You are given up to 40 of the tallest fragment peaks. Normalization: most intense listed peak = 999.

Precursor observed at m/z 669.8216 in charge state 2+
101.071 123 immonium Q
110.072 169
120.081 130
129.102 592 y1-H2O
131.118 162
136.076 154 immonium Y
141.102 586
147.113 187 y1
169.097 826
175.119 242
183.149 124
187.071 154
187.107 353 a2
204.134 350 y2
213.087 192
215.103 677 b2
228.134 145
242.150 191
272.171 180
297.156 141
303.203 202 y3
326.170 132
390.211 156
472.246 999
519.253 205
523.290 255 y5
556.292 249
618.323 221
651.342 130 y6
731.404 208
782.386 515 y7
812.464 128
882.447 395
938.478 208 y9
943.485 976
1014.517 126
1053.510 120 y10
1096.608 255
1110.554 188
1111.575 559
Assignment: VDADGVMQGYVGK (0.99)
Modified residues: none
Precursor error: +0.1 ppm
Share of listed intensity explained: 32%
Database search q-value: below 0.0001
Taxon: Myxococcus xanthus
Precursor neutral mass: 1337.629 Da
Order not fixed by the main ion series: V1-D2, G5-V6, G9-Y10
Probable co-eluting peptide: AGVPAPDIVESGAR, charge 2, m/z 669.85; its peaks: 175.12 y1, 228.13 b3, 390.21 y4, 519.25 y5, 618.32 y6, 731.40 y7, 943.49 y9, 1014.52 y10, 1111.58 y11

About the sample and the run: The sample was taken from Myxococcus xanthus DK 1622. Experimental condition: strain: DK1622 derivative. Proteolysis was carried out with trypsin. Instrument | Q Exactive.